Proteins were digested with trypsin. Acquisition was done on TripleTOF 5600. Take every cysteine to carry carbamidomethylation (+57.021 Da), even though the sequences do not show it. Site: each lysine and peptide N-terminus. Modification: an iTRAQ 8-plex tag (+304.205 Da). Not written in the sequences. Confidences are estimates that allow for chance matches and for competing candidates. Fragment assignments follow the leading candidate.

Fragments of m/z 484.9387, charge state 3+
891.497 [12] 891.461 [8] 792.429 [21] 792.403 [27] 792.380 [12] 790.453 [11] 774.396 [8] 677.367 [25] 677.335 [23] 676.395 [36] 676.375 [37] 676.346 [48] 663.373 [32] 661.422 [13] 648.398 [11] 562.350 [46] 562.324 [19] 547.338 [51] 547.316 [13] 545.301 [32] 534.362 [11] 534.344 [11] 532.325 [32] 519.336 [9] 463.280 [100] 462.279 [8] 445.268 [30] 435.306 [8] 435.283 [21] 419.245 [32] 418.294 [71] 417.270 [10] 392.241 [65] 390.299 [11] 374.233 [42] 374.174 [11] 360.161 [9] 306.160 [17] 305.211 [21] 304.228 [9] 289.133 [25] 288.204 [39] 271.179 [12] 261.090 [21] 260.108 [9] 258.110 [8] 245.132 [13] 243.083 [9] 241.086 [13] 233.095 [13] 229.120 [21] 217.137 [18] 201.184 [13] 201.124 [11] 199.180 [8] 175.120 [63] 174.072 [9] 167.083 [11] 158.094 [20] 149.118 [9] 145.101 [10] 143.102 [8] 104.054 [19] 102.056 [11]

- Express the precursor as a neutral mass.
  1451.794 Da, the result of (m/z minus 1.00728) times 3.

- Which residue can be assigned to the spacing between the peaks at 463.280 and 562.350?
  A difference of 99.070 is observed; it matches valine (V), residue mass 99.068.

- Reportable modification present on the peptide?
  No, none.

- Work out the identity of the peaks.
  y1 +R = 175.12; y2 +M = 306.16; y3 +I = 419.25; y4 +L = 532.33; y5 +M = 663.37; y6 +E = 792.40; b1 +S = 392.24; b2 +A = 463.28; b3 +V = 562.35; b4 +V = 661.42; b5 +E = 790.45; y1-NH3 = 158.09; y2-NH3 = 289.13; y6-H2O = 774.40; b2-H2O = 445.27; a2 = 435.28; a3 = 534.36; internal VE-CO = 201.12; internal ML-CO = 217.14; internal VE = 229.12; internal EM-CO = 233.10; internal ML = 245.13; internal EM = 261.09; internal VEM = 360.16; internal EML = 374.17; Imm-E = 102.06; Imm-M = 104.05; tag ion = 305.21

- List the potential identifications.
  1) SAVVEMLIMR | 99%

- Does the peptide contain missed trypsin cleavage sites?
  The peptide contains none.